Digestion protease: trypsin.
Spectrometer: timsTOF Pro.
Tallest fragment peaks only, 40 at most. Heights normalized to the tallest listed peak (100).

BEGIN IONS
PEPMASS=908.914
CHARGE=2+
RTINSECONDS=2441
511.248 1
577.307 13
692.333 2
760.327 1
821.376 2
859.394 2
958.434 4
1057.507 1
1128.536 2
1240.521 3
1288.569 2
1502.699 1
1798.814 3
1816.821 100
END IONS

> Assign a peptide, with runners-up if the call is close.
GGAETLC[+57.0215]AVHEDPSFAR (confident)

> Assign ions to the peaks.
[(511.248, "b6-H2O"), (577.307, "y5"), (692.333, "y6"), (760.327, "b8"), (821.376, "y7"), (859.394, "b9"), (958.434, "y8"), (1057.507, "y9"), (1128.536, "y10"), (1240.521, "b12"), (1288.569, "y11"), (1502.699, "y13"), (1816.821, "p")]

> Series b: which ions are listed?
b8, b9 and b12.

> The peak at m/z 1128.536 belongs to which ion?
The signal at m/z 1128.536 corresponds to y10, namely the last 10 residues (AVHEDPSFAR), charge 1+.